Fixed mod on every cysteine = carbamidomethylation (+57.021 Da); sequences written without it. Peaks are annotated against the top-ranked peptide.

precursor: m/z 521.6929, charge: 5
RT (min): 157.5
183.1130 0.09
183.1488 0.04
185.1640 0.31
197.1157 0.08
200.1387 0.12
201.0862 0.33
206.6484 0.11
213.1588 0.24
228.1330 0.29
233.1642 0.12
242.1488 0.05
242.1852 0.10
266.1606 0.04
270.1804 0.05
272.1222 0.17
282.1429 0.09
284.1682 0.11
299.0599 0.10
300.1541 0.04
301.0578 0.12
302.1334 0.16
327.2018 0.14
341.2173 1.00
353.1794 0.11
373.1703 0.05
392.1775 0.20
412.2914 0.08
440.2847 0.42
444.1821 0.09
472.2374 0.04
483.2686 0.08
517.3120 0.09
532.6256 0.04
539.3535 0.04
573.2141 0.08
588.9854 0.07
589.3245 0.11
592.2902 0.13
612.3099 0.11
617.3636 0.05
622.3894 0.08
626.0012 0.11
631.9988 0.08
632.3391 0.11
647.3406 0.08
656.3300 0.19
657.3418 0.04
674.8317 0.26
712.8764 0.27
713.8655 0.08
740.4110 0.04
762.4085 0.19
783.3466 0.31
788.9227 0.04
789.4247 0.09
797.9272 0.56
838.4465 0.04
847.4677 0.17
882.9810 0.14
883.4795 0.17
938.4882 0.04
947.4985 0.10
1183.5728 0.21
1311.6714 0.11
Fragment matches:
  185.1640 a2
  200.1387 internal-VQ-CO
  201.0862 internal-AE
  213.1588 b2
  228.1330 internal-VQ
  242.1488 internal-AVA
  242.1852 internal-LK
  266.1606 y2-H2O
  270.1804 internal-VAV
  272.1222 internal-AEA
  282.1429 internal-EAV-H2O
  284.1682 y2
  300.1541 internal-EAV
  302.1334 internal-TAE
  327.2018 internal-VQV
  341.2173 b3
  373.1703 internal-TAEA
  412.2914 a4
  440.2847 b4
  483.2686 y4
  539.3535 b5
  588.9854 y16+++
  589.3245 y16+++ isotope
  592.2902 y10++
  612.3099 y5
  622.3894 b6-H2O
  631.9988 y17+++
  632.3391 y17+++ isotope
  647.3406 y11-H2O++
  656.3300 y11++
  712.8764 y12++
  740.4110 y6
  762.4085 y13++
  788.9227 y14-H2O++
  789.4247 y14-NH3++
  797.9272 y14++
  838.4465 y15-H2O++
  847.4677 y15++
  882.9810 y16++
  883.4795 y16++ isotope
  938.4882 y17-H2O++
  947.4985 y17++
  1183.5728 y10
  1311.6714 y11
ID: IVQVVTAEAVAVLKGEQEKEAQHK (0.99)
PTMs: none | Elemental formula: C114H194N32O37 | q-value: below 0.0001 | Residues the ladder does not order: I1-V2, T6-A7, G15-E18, A21-Q22, H23-K24

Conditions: Species in the dataset: Macaca mulatta and Rattus norvegicus. Recorded for this sample: material: dorsolateral prefrontal cortex; time: 19.5 years of age; age group: aged, low tau phosphorylation; extract: heat-stable fraction, total lysate (unenriched). The digesting enzyme was trypsin. Which instrument? Q Exactive.